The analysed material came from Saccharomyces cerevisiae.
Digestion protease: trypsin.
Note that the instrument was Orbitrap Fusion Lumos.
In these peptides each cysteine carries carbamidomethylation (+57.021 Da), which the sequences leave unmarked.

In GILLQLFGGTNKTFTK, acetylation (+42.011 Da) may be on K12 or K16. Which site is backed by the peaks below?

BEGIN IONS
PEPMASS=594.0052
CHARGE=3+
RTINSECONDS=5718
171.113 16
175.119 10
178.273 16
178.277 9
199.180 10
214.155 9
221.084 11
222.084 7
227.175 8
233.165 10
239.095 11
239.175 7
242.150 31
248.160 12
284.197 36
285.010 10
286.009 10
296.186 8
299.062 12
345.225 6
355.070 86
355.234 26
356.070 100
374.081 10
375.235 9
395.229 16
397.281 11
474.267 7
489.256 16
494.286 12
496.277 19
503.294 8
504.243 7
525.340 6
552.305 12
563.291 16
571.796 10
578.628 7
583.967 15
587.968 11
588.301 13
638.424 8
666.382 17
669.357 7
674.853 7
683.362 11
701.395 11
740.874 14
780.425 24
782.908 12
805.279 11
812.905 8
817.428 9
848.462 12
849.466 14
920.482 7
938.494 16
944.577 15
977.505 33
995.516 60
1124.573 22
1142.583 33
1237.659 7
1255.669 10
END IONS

A modification at K12 accounts for y2 at 248.160, y3 at 395.229 and y4 at 496.277, whereas one at K16 does not. The modification resides on K12; written in full, GILLQLFGGTNK(+42.01)TFTK.

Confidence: strong, 90%
Ion assignments: 995.516 [y9]; 284.197 [b3]; 977.505 [y9-18]; 1142.583 [y10]; 355.234 [LLQ internal]; 780.425 [y6]; 1124.573 [y10-18]; 496.277 [y4]; 666.382 [y5]; 938.494 [y8]; 489.256 [y9-18^2]; 395.229 [y3]; 171.113 [b2]; 248.160 [y2]; 397.281 [b4]; 683.362 [y12-18^2]; 1255.669 [y11]; 571.796 [y10^2]; 638.424 [b6]; 1237.659 [y11-18]; 920.482 [y8-18]; 525.340 [b5]